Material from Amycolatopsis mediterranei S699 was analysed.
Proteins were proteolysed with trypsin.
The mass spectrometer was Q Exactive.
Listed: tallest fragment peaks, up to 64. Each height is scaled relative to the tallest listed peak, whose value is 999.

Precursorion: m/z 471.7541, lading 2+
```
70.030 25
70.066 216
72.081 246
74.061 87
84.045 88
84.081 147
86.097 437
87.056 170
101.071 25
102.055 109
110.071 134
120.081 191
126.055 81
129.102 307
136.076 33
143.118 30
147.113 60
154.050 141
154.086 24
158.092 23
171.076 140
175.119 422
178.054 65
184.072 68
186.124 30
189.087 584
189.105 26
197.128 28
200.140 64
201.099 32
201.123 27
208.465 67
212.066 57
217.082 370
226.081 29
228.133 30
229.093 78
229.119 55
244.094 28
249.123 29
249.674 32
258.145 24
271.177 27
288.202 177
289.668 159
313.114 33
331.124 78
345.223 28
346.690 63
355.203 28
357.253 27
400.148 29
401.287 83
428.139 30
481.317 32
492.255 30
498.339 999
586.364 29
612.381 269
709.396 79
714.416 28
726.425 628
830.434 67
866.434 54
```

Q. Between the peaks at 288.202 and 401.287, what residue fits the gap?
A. Delta = 113.085; match: leucine or isoleucine (L/I) (residue mass 113.084).

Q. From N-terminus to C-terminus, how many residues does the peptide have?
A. A total of 8 residues.

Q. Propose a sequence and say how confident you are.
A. SENNPLLR, near certain

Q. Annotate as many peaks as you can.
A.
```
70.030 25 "n/a"
70.066 216 "imm. P"
72.081 246 "n/a"
74.061 87 "n/a"
84.045 88 "imm. E-H2O"
84.081 147 "n/a"
86.097 437 "imm. L/I"
87.056 170 "imm. N"
101.071 25 "n/a"
102.055 109 "imm. E"
110.071 134 "n/a"
120.081 191 "n/a"
126.055 81 "n/a"
129.102 307 "n/a"
136.076 33 "n/a"
143.118 30 "n/a"
147.113 60 "n/a"
154.050 141 "n/a"
154.086 24 "n/a"
158.092 23 "y1-NH3"
171.076 140 "n/a"
175.119 422 "y1"
178.054 65 "n/a"
184.072 68 "n/a"
186.124 30 "n/a"
189.087 584 "a2"
189.105 26 "n/a"
197.128 28 "n/a"
200.140 64 "n/a"
201.099 32 "internal-NN-CO"
201.123 27 "n/a"
208.465 67 "n/a"
212.066 57 "n/a"
217.082 370 "b2"
226.081 29 "internal-EN-H2O"
228.133 30 "n/a"
229.093 78 "internal-NN"
229.119 55 "n/a"
244.094 28 "internal-EN"
249.123 29 "n/a"
249.674 32 "y4^2+"
258.145 24 "n/a"
271.177 27 "y2-NH3"
288.202 177 "y2"
289.668 159 "n/a"
313.114 33 "b3-H2O"
331.124 78 "b3"
345.223 28 "n/a"
346.690 63 "n/a"
355.203 28 "y6-NH3^2+"
357.253 27 "n/a"
400.148 29 "n/a"
401.287 83 "y3"
428.139 30 "b4-NH3"
481.317 32 "y4-NH3"
492.255 30 "n/a"
498.339 999 "y4"
586.364 29 "n/a"
612.381 269 "y5"
709.396 79 "y6-NH3"
714.416 28 "n/a"
726.425 628 "y6"
830.434 67 "n/a"
866.434 54 "n/a"
```

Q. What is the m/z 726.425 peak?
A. The signal at m/z 726.425 is annotated y6: the last 6 residues (NNPLLR), charge 1+.